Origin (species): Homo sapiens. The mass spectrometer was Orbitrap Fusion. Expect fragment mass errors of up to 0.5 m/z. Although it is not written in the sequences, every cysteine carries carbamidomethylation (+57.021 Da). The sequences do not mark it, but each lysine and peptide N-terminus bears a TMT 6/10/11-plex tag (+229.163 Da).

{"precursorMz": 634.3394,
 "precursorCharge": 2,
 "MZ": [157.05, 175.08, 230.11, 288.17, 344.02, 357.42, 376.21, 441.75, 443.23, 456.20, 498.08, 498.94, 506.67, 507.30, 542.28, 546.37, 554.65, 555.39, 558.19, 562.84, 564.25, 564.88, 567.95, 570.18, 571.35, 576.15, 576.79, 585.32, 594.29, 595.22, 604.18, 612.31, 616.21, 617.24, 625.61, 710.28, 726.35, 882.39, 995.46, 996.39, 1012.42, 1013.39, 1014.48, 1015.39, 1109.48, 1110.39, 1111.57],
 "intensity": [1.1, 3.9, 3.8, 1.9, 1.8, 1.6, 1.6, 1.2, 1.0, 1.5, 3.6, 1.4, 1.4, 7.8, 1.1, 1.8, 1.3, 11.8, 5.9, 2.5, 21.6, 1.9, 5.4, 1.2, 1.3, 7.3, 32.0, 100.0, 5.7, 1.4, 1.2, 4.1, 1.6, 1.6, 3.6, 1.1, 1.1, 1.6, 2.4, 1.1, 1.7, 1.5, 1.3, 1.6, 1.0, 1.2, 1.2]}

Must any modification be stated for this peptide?
Yes, the peptide is modified: phosphorylation on S6.

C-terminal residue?
The residue is arginine (R).

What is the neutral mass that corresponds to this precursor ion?
Computed: 1266.664 Da. Method: (m/z − 1.00728) × 2.

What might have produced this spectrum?
NVDRVS[Phospho]IR - 99%

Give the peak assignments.
  585.32 precursor-H3PO4++
  558.19 b3
  612.31 y5-H3PO4
  175.08 y1
  498.08 b7-H3PO4++
  995.46 b7-H3PO4
  882.39 b6-H3PO4
  456.20 y4-H3PO4
  996.39 b7-H3PO4 M+1

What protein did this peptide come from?
Polymeric immunoglobulin receptor (PIGR, P01833), residues 668 to 675.

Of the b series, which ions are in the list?
b3.

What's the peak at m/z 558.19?
That peak, m/z 558.19, is b3: the first 3 residues (NVD), charge 1+.

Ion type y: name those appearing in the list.
y1.